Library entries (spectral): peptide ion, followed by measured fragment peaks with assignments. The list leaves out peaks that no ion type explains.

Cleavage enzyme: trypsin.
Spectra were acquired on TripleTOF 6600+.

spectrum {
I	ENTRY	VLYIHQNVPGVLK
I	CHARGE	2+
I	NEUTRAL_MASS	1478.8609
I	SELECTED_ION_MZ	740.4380
213.158  20 b2
260.201  20 y2
376.219  30 b3
496.293  30 y9^2+
513.341  30 y5
626.361  20 b5
726.449  10 y7
854.499  20 y8
868.461  30 b7
967.540  71 b8
991.564  100 y9
1121.612  20 b10
1220.697  10 b11
1333.753  20 b12
}
Match probability: 0.99

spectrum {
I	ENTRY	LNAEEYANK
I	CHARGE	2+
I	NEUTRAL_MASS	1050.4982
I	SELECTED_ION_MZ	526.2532
228.135  24 b2
299.176  16 b3
624.306  40 y5
753.344  32 y6
824.377  100 y7
938.415  41 y8
}
Match probability: 0.90

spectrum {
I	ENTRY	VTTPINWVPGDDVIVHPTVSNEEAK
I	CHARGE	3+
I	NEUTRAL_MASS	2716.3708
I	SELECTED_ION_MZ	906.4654
110.071  3 imm H
183.111  4 b2-18
183.148  6 int. PI-28
211.145  4 int. PI
218.151  4 y2
284.159  8 b3-18
325.186  12 int. PIN
400.199  8 int. NWV
484.311  3 a5
512.311  2 b5
556.264  2 y10^2+
597.294  4 y11-17^2+
609.327  4 b6-17
626.340  2 b6
677.308  2 y6
769.399  2 y14^2+
794.412  4 b7-18
795.407  8 b7-17
812.441  3 b7
893.486  4 b8-18
894.463  5 b8-17
911.498  3 b8
953.477  28 y18^2+
974.478  35 y9
1103.542  18 y20^2+
1111.539  16 y10
1160.093  3 y21^2+
1177.581  2 b22-17^2+
1210.607  9 y11
1323.699  7 y12
1806.884  100 y17
2092.028  12 y19
2416.205  23 y22
2499.241  7 y23-18
2517.262  5 y23
}
Match probability: 0.99